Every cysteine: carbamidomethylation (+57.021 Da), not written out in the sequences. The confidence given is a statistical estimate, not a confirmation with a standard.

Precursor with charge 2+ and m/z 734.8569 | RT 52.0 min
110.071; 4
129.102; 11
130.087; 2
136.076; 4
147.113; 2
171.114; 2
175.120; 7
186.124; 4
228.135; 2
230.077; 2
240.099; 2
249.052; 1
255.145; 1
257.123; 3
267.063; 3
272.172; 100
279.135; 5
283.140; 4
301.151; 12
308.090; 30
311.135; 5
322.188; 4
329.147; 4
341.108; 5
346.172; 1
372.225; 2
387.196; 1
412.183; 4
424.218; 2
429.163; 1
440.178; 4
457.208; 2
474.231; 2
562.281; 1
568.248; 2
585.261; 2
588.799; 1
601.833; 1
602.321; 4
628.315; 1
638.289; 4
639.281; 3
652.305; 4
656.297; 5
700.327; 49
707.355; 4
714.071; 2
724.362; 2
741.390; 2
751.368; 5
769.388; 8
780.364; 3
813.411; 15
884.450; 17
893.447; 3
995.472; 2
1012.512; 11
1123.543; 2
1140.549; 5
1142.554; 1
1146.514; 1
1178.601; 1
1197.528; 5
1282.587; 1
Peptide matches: {"GN(+0.98)GVQQALPTDDPR": "confident, 98%"}
PTMs: deamidation on N2; Molecular formula: C60H97N19O24; Matched intensity: 69%; Cleavages seen: 9 of 13; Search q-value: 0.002; Protein: Putative kazal-type serine protease inhibitor domain protein (A0A4D5RBJ1)
What each peak is: 175.120 is y1; 228.135 is internal-VQ; 230.077 is b3; 255.145 is y2-NH3; 257.123 is internal-QQ; 272.172 is y2; 301.151 is a4; 311.135 is b4-H2O; 329.147 is b4; 387.196 is y3; 429.163 is internal-PTDD; 440.178 is b5-NH3; 457.208 is b5; 562.281 is y10-NH3 2+; 585.261 is b6; 638.289 is b7-H2O; 639.281 is b7-NH3; 656.297 is b7; 700.327 is y6; 741.390 is a8; 751.368 is b8-H2O; 769.388 is b8; 813.411 is y7; 884.450 is y8; 995.472 is y9-NH3; 1012.512 is y9; 1123.543 is y10-NH3; 1140.549 is y10; 1197.528 is b12

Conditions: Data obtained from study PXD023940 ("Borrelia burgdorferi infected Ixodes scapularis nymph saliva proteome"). Sample details: organism: Ixodes scapularis; material: saliva. The protease used was trypsin. These spectra were measured on Q Exactive.